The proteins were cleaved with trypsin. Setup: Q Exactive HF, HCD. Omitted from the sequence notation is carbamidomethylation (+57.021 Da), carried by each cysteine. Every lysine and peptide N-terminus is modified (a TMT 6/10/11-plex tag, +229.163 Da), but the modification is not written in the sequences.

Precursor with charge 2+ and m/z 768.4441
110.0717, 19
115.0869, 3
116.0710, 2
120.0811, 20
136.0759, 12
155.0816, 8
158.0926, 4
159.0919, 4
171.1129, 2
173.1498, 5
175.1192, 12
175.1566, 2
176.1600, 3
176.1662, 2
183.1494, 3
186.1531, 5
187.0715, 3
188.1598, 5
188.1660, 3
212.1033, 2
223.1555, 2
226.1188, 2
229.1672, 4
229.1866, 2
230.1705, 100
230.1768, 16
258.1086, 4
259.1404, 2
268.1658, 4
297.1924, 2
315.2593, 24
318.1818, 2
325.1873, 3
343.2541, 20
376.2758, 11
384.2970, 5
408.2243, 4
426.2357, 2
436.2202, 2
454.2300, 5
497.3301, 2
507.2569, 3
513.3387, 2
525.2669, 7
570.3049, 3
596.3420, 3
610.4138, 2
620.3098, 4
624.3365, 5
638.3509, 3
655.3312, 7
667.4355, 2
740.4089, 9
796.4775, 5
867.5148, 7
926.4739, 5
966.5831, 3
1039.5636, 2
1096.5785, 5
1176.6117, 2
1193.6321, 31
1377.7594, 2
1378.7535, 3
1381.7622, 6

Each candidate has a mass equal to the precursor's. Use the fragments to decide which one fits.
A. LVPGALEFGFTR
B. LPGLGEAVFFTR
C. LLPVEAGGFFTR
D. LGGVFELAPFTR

Option B, LPGLGEAVFFTR.

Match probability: 99%
Ions assigned: y1 = 175.12; y4 = 570.30; y6 = 740.41; y8 = 926.47; y9 = 1039.56; y10 = 1096.58; y11 = 1193.63; b1 = 343.25; b3 = 497.33; b4 = 610.41; b5 = 667.44; b6 = 796.48; b7 = 867.51; b8 = 966.58; y1-17 = 158.09; y2-17 = 259.14; y11-17 = 1176.61; a1 = 315.26; internal GEA = 258.11; internal PGL = 268.17; internal AVF = 318.18; internal PGLG = 325.19; internal PGLGE = 454.23; internal PGLGEA = 525.27; immonium F = 120.08; tag ion = 230.17